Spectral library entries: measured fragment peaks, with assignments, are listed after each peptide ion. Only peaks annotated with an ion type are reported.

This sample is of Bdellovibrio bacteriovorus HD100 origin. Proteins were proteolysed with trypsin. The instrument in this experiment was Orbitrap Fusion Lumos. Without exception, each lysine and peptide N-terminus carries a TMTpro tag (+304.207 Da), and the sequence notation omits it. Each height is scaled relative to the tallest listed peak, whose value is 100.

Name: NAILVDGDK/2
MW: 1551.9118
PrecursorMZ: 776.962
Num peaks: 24
305.214 21 tag ion
391.262 7 a1
419.257 51 b1
451.320 66 y1
462.298 18 a2
490.293 80 b2
566.346 6 y2
575.382 26 a3
603.377 100 b3
623.367 94 y3
688.467 8 a4
699.435 4 b4-17
716.461 87 b4
738.393 58 y4
767.957 8 prec-18(2+)
768.452 11 prec-17(2+)
815.528 50 b5
837.462 37 y5
930.556 67 b6
950.547 57 y6
987.577 4 b7
1063.628 16 y7
1102.605 32 b8
1134.665 14 y8
Confidence: high, 99%

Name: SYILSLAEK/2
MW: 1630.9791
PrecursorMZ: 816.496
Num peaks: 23
305.213 23 tag ion
392.245 45 b1
451.319 73 y1
527.314 16 a2
537.298 11 b2-18
555.308 75 b2
580.361 43 y2
640.395 22 a3
651.400 54 y3
668.392 100 b3
753.482 10 a4
764.483 29 y4
781.476 76 b4
807.491 23 prec-18(2+)
850.502 22 b5-18
851.514 70 y5
868.507 54 b5
963.583 33 b6-18
964.597 45 y6
981.592 35 b6
1052.628 36 b7
1077.679 16 y7
1240.738 11 y8
Confidence: high, 99%

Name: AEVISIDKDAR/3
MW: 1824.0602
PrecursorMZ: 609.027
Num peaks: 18
246.156 100 y2
376.251 10 b1
397.245 16 y4(2+)
505.293 15 b2
548.337 8 internal-DK
603.023 5 prec-18(3+)
604.362 25 b3
660.893 5 y9(2+)
717.446 14 b4
725.413 4 y10(2+)
790.462 52 b9(2+)
793.485 6 y4
908.514 5 y5
1032.585 13 b7
1108.628 16 y7
1221.710 13 y8
1320.782 5 y9
1449.822 4 y10
Confidence: high, 99%